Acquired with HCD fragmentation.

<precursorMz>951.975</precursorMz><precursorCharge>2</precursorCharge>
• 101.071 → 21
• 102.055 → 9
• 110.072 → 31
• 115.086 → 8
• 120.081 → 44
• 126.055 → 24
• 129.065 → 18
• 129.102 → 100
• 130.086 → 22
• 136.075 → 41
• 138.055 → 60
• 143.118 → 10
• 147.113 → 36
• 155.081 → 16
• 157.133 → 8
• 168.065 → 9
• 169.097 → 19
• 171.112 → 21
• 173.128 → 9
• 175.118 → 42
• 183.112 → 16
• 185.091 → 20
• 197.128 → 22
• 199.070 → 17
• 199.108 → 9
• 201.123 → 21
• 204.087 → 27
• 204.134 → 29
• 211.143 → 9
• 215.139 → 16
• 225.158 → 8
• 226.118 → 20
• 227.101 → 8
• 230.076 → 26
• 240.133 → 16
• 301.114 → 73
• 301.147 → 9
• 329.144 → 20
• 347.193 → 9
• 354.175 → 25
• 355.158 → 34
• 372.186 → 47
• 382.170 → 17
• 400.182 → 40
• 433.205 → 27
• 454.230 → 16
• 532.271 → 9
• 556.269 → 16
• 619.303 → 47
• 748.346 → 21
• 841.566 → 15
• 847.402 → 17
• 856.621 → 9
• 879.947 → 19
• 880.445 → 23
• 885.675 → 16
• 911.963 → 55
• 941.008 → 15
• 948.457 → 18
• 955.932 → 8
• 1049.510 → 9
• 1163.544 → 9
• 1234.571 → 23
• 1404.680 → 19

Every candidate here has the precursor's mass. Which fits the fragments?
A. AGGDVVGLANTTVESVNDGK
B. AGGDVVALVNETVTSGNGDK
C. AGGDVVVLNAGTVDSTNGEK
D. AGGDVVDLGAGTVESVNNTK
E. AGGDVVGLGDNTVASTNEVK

Pick A, AGGDVVGLANTTVESVNDGK. How many b and y ions match? 16 for A, 6 for B, 5 for C, 5 for D and 7 for E.

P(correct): 99%
Peak assignments: y1-H2O at 129.102, b4 at 301.114, a5 at 372.186, y6 at 619.303, b5 at 400.182, y1 at 147.113, y2 at 204.134, y4 at 433.205, GGD internal at 230.076, y12 at 1234.571, y1-NH3 at 130.086, y7 at 748.346, a2 at 101.071, VND internal at 329.144, y14 at 1404.680, b2 at 129.065, y9 at 948.457, b5-H2O at 382.170, y8 at 847.402, b7 at 556.269, y3-H2O at 301.147, y10 at 1049.510, y5 at 532.271, y11 at 1163.544, immonium E at 102.055